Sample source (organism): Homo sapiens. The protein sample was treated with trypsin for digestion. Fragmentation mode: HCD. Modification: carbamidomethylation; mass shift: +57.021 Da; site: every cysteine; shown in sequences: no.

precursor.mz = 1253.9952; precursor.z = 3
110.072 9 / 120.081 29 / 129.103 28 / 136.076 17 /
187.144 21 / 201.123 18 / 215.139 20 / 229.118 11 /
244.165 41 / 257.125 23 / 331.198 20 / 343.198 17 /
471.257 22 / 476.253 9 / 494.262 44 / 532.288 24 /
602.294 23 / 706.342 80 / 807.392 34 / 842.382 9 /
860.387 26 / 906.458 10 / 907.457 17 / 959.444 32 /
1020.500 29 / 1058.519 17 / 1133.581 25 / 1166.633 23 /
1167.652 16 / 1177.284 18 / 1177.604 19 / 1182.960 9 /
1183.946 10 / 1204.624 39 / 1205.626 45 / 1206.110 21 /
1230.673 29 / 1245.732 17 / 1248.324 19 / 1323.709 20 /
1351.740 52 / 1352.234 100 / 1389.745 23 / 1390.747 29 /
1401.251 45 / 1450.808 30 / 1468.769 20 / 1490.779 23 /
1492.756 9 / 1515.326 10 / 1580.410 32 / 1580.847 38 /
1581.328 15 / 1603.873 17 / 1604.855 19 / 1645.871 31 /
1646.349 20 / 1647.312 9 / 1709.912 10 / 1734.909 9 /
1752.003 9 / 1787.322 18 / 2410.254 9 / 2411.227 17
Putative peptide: TLQQMEEVVGSVQGKAQVLMLTGKALNVTPDYSPK (confidence 0.99)
Modified residues: none
Elemental formula: C164H275N43O53S2
Precursor mass error: +1.4 ppm
Matched intensity: 73%
Protein: Tetratricopeptide repeat protein 5 (TTC5, Q8N0Z6)
Protein's organism: Homo sapiens
Ions assigned: 129.103 = y1-H2O, 136.076 = imm(Y), 187.144 = a2, 201.123 = int. VT, 215.139 = b2, 229.118 = int. EV, 244.165 = y2, 257.125 = int. QQ, 331.198 = y3, 343.198 = b3, 471.257 = b4, 476.253 = y4-H2O, 494.262 = y4, 602.294 = b5, 706.342 = y6, 807.392 = y7, 842.382 = b7-H2O, 860.387 = b7, 906.458 = y8, 907.457 = b17(2+), 959.444 = b8, 1020.500 = y9, 1058.519 = b9, 1133.581 = y10, 1177.604 = b22-NH3(2+), 1204.624 = y11, 1205.626 = b23-H2O(2+), 1206.110 = b23-NH3(2+), 1248.324 = parent-NH3(3+), 1351.740 = y26(2+), 1352.234 = y26(2+) 13C, 1389.745 = y13, 1390.747 = y13 13C, 1401.251 = y27(2+), 1450.808 = y28(2+), 1468.769 = b28-NH3(2+), 1490.779 = y14, 1515.326 = y29(2+), 1603.873 = y15, 1734.909 = y16, 2410.254 = b23-H2O, 2411.227 = b23-NH3